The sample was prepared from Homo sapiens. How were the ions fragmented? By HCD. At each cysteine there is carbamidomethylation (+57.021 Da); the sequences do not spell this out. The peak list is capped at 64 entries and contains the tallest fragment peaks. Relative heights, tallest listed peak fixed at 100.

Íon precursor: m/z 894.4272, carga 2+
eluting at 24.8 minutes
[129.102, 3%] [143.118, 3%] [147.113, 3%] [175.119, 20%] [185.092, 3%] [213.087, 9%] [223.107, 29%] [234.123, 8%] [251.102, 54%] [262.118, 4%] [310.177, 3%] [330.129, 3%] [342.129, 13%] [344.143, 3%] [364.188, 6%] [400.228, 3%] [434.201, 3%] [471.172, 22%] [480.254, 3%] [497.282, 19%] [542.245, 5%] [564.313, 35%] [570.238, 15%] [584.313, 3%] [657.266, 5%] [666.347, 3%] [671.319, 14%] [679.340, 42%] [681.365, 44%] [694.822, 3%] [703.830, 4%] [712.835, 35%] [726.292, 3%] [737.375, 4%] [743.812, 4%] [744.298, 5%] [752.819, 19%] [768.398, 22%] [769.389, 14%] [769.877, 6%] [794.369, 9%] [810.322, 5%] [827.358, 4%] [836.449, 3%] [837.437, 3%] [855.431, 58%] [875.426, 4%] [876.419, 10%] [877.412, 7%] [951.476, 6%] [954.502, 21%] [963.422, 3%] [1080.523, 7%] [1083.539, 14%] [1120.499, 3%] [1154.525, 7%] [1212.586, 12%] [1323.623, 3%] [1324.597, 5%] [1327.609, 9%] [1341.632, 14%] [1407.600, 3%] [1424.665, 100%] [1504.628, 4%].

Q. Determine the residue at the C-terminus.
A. R (arginine).

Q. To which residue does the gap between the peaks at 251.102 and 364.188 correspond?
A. The gap amounts to 113.086; the matching residue is leucine or isoleucine (L/I) at residue mass 113.084.

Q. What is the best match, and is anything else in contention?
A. SYIPDEEVSSPSPPQR
Estimated confidence: secure, 99%

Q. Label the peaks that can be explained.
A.
y1: 175.119
y3: 400.228
y4: 497.282
y5: 584.313
y6: 681.365
y7: 768.398
y8: 855.431
y9: 954.502
y10: 1083.539
y11: 1212.586
y12: 1327.609
y13: 1424.665
y13 2+: 712.835
b2: 251.102
b3: 364.188
y4-NH3: 480.254
y13-H2O 2+: 703.830
a2: 223.107
int(SP): 185.092
int(PD): 213.087
int(PDE): 342.129
int(PDEE): 471.172
int(PDEEV): 570.238

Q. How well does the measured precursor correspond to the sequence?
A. The deviation from the calculated m/z of 894.4260 is +1.4 ppm.